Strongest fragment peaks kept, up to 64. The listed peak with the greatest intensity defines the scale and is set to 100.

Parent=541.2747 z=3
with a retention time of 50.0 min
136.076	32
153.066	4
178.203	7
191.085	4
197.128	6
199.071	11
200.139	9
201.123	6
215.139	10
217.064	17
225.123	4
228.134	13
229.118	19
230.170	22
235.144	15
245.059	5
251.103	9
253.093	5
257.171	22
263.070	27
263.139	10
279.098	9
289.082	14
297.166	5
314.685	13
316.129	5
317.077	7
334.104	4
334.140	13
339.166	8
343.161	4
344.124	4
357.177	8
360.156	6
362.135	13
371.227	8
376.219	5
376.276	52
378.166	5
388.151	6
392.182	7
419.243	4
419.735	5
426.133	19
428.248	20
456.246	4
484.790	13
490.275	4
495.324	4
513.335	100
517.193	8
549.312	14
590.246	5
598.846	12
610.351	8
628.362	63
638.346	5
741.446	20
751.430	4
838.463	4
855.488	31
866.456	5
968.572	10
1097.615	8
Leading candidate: M(ox)DYVEINIDHK(tmt), probability 99%
Modified residues: oxidation on M1 and a TMT 6/10/11-plex tag on K11; Theoretical neutral mass: 1620.8020 Da; Precursor mass error: +0.1 ppm; Bond coverage: 9 of 10; From protein: Vigilin (Hdlbp, Q8VDJ3); Residues whose order the peaks leave open: M1-D2
Annotated peaks: {"376.28": "y1", "513.34": "y2", "257.17": "y2^2", "628.36": "y3", "314.69": "y3^2", "741.45": "y4", "371.23": "y4^2", "855.49": "y5", "428.25": "y5^2", "968.57": "y6", "484.79": "y6^2", "1097.62": "y7", "549.31": "y7^2", "598.85": "y8^2", "263.07": "b2", "426.13": "b3", "495.32": "y2-18", "610.35": "y3-18", "838.46": "y5-17", "419.24": "y5-18^2", "419.74": "y5-17^2", "199.07": "b2-64", "245.06": "b2-18", "362.14": "b3-64", "590.25": "b5-64", "200.14": "int. IN-28", "201.12": "int. VE-28", "228.13": "int. IN", "229.12": "int. VE", "235.14": "int. YV-28", "251.10": "int. DY-28", "253.09": "int. DH", "263.14": "int. YV", "279.10": "int. DY", "339.17": "int. EIN-18", "343.16": "int. NID", "357.18": "int. EIN", "378.17": "int. DYV", "392.18": "int. YVE", "456.25": "int. VEIN", "136.08": "imm. Y", "230.17": "intact tag"}

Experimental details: Sampled organism(s): Mus musculus. Sample details: run type: fraction series; material: liver; genotype: Hlcs floxed; time: 24 h fasted; tmt mix: eGFP-injected control and iCre-injected Hlcs liver knockout; fraction: 11. Proteins were subjected to digestion with trypsin. MS instrument: Orbitrap Fusion Lumos | fragmentation: HCD.